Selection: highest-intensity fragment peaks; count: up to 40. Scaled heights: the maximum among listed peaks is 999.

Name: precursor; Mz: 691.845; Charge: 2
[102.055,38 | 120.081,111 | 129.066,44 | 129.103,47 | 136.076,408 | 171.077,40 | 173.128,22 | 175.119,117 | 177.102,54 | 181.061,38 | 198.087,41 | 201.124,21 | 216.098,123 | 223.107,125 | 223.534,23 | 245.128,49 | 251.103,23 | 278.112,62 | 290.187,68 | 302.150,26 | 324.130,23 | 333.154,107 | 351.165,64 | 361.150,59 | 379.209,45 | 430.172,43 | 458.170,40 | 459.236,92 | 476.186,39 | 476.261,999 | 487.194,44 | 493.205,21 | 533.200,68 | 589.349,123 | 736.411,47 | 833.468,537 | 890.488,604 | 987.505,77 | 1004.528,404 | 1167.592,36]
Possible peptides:
  AGSYNGPFLPGFR, 99%
Modifications: none
Monoisotopic mass: 1381.6779 Da
Bonds covered: 10 of 12
Neutral mass: 1381.675 Da
Stretches of unproven order: A1-G2, G11-F12
Ion assignments:
- y4, 476.261
- y8, 890.488
- y7, 833.468
- Imm-Y, 136.076
- y9, 1004.528
- int. SY-CO, 223.107
- b3, 216.098
- y5, 589.349
- y1, 175.119
- Imm-F, 120.081
- y4-NH3, 459.236
- y9-NH3, 987.505
- b6-NH3, 533.200
- int. YN, 278.112
- b4-H2O, 361.150
- int. PF, 245.128
- y6, 736.411
- y3, 379.209
- b2, 129.066
- b3-H2O, 198.087
- y10, 1167.592
- int. GPF, 302.150
- int. SY, 251.103
- b5, 493.205

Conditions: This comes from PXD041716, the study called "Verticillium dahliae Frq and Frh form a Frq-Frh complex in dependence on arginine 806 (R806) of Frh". The sample under study is from Verticillium dahliae JR2. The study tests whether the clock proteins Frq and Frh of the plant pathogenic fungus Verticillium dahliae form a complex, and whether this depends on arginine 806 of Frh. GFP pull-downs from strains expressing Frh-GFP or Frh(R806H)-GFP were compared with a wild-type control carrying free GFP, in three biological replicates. Conditions of this sample: strain: JR2; material: mycelium; medium: simulated xylem medium; time: 2 days; extract: GFP pull-down eluate. Digestion: trypsin. Spectra from Q Exactive HF. Processing: isotope clusters collapsed and converted to charge 1; other peaks left as measured.